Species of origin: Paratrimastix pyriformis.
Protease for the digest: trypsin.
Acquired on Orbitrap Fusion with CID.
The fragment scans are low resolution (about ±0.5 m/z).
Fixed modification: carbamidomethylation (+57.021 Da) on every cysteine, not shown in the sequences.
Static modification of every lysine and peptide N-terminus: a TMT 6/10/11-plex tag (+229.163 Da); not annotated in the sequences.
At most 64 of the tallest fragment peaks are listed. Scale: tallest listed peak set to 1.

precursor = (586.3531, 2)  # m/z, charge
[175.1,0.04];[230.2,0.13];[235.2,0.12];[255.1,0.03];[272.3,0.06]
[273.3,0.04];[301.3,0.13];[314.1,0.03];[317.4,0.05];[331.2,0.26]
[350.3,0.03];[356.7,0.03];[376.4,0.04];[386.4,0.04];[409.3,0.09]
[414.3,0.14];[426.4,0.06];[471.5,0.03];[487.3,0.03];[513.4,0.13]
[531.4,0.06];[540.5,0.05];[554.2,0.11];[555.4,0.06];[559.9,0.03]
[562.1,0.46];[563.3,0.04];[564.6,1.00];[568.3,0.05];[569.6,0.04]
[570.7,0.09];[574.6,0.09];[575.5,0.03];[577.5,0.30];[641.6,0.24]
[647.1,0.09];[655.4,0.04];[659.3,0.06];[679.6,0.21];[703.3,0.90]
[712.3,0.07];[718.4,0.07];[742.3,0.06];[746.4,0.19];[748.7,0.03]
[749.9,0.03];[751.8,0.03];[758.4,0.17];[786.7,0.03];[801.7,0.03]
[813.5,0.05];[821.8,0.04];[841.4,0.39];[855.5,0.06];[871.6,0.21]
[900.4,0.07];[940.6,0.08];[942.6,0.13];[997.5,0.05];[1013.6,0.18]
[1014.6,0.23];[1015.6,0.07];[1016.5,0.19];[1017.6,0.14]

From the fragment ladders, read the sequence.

The precursor appears at m/z 586.3531 with charge 2+; its neutral mass is 1170.692 Da.

y series, C-terminal end first, starting from the mass of water plus a proton (19.018):
y1 175.1: +156.1 = R
y? 331.2: +156.1 = a gap (could be R, or G + V, in either order)
y? 531.4: +200.2 = a gap (could be A + E, or L/I + S, or T + V, in either order)
y? 659.3: +127.9 = Q
y? 758.4: +99.1 = V
y? 871.6: +113.2 = L/I
Intact peptide (MH+) less the final y ion: 300.1 = A with the terminal +229.16

Series: b; read from: N-terminus; start: a proton (1.007):
b1 301.3: +300.3 = A with the terminal +229.16
b2 414.3: +113.0 = L/I
b3 513.4: +99.1 = V
b4 641.6: +128.2 = Q
b6 841.4: +199.8 = a gap (could be A + E, or L/I + S, or T + V, in either order)
b7 940.6: +99.2 = V
b8 997.5: +56.9 = G
Beyond the last b ion, up to the whole peptide (MH+, less water): 156.2 = R

What the steps support is ALVQ{199.8}VGR; they leave the rest open. Each L may be isoleucine.

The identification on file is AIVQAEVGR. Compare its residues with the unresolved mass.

199.8 = AE (calculated 200.080)
Total: 1170.692 Da calculated, 1170.692 Da from the precursor.

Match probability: 99%
Peak identities: b6 at 841.4 | p-H2O(2+) at 577.5 | y3 at 331.2 | b4 at 641.6 | y8 at 871.6 | y7 at 758.4 | b2 at 414.3 | b1 at 301.3 | b3 at 513.4 | b7 at 940.6 | y5 at 531.4 | y6 at 659.3 | b8 at 997.5 | a6 at 813.5 | a2 at 386.4 | y1 at 175.1 | y3-NH3 at 314.1